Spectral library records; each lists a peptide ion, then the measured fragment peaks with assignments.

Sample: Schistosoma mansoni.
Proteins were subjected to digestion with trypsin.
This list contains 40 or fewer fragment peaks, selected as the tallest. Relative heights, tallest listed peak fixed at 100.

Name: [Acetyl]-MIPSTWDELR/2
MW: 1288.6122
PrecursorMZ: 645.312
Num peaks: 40
101.071 3
109.273 3
110.072 14
120.081 20
129.102 31
130.065 4
136.076 11
146.063 3 a1
157.097 13 PS-CO internal
159.092 12 imm W
167.081 4 PS-H2O internal
170.619 3
173.128 10
174.058 3 b1
175.119 20 y1
185.092 14 PS internal
201.123 4
245.112 3
268.129 6
288.203 20 y2
392.064 3
392.099 4
392.133 3
392.158 3
417.103 3
417.247 11 y3
449.976 3
532.273 17 y4
571.753 4
587.245 4 PSTWD internal
630.319 3
643.426 4
718.352 24 y5
758.457 6
819.401 42 y6
906.432 78 y7
927.728 3
1003.483 100 y8
1141.902 5
1276.309 5
Confidence in the match: 99%

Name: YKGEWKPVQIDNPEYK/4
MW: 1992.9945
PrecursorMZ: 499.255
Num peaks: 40
147.113 33 y1
159.092 33 imm W
169.133 56 PV-CO internal
185.055 5
197.129 27 PV internal
199.108 24 PE-CO internal
199.525 14
227.103 33 PE internal
229.118 5 ID internal
230.077 7 DN internal
247.144 6
265.119 5
275.139 11 b2-NH3
292.166 41 b2
298.155 9
310.176 74 y2
315.182 15 WK internal
325.187 22 PVQ internal
343.162 7 IDN internal
373.150 6 GEW internal
390.166 13 PEY internal
421.208 48 y3-H2O
439.219 6 y3
442.159 5
478.229 5 b4
536.271 100 y4
633.287 5 y5-NH3
636.313 5 a5
650.313 34 y5
664.308 27 b5
697.368 5
765.340 22 y6
776.312 5
792.406 24 b6
808.404 6
825.438 7
858.371 5
903.437 41
1541.566 6
1616.786 5
Confidence in the match: 99%

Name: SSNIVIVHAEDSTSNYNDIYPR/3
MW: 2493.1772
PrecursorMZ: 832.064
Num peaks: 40
173.126 48
175.119 39 y1
200.140 31 NI-CO internal
201.124 33
202.083 14 SN internal
209.104 29 HA internal
228.134 18 NI internal
255.145 25 y2-NH3
271.103 12 b3-H2O
272.172 84 y2
288.204 30
289.114 62 b3
357.177 19
374.204 37 a4
394.079 38
402.199 25 b4
435.234 53 y3
453.173 18 HAED internal
548.319 100 y4
614.351 20 b6
663.346 73 y5
777.390 27 y6
778.377 91
940.451 29 y7
941.443 45
1054.490 48 y8
1142.522 19
1209.709 13
1330.603 23
1421.672 40
1445.621 13
1573.677 13 y13
1574.654 14
1576.170 50
1576.432 50
1645.696 42
1657.371 12
1781.757 23 y15
2201.198 13
2279.082 14
Confidence in the match: 99%

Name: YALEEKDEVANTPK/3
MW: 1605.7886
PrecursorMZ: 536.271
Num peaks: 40
119.049 7
120.081 3
129.102 25 y1-H2O
130.086 3 y1-NH3
136.076 100 imm Y
145.098 4
147.044 2
147.113 7 y1
157.134 8 AL-CO internal
162.091 2
175.119 4
185.129 5 AL internal
207.113 39 a2
215.139 7 LE-CO internal
226.155 4 y2-H2O
235.108 13 b2
240.134 9
243.134 9 LE internal
244.166 24 y2
259.093 2 EE internal
299.062 6
301.187 4
314.170 2 ALE internal
345.213 5 y3
415.037 2
459.257 4 y4
502.216 2 EEKD internal
530.293 14 y5
575.291 3
629.364 9 y6
688.374 3
758.413 5 y7
817.420 2
873.431 22 y8
909.367 2
1001.535 5 y9
1130.567 7 y10
1576.186 2
1577.030 2
1577.710 3
Confidence in the match: 99%

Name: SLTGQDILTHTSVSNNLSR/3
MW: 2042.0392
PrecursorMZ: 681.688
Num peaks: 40
159.076 4 TG internal
173.128 100 a2
175.119 7 y1
176.103 2
186.088 3 GQ internal
195.077 4
201.123 27 b2
215.139 3 LT internal
229.119 3 DI internal
239.114 7 TH internal
244.093 4 QD internal
262.151 3 y2
287.135 4 TGQ internal
301.114 8 GQD internal
302.171 5 b3
375.236 3 y3
395.066 3
402.161 11 TGQD internal
463.194 3
487.251 4 b5
497.236 2
515.246 3
603.320 4 y5
690.353 28 y6
789.423 12 y7
858.438 2 y8-H2O
876.454 36 y8
901.504 2
947.472 4
959.493 2 y9-H2O
977.501 65 y9
991.413 3
1096.546 5 y10-H2O
1114.561 41 y10
1116.554 2
1197.591 4 y11-H2O
1215.607 53 y11
1328.696 21 y12
1375.328 2
1580.257 12
Confidence in the match: 99%

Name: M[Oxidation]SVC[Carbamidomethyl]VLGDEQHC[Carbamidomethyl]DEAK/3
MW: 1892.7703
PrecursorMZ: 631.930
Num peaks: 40
133.043 20 imm C(cam)
141.102 14
143.081 12
147.113 28 y1
169.097 10
171.077 11 b2-CH4SO
185.165 8
199.451 10
207.080 14 a2
218.150 28 y2
232.112 60 VC[Carbamidomethyl]-CO internal
235.075 31 b2
252.135 6
260.107 61 VC[Carbamidomethyl] internal
270.145 13 b3-CH4SO
329.183 12 y3-H2O
333.193 14
334.143 33 b3
347.138 7 SVC[Carbamidomethyl] internal
357.123 6
400.322 10
400.358 7
462.220 6 y4
594.733 9 y10(2+)
622.251 33 y5
759.309 58 y6
842.273 9
870.348 9 y7-NH3
971.314 26
998.402 8 y8-H2O
1016.408 16 y8
1042.353 18
1084.401 11
1131.432 15 y9
1155.434 7
1188.454 71 y10
1301.543 100 y11
1343.492 6
1601.162 9
1601.414 30
Confidence in the match: 99%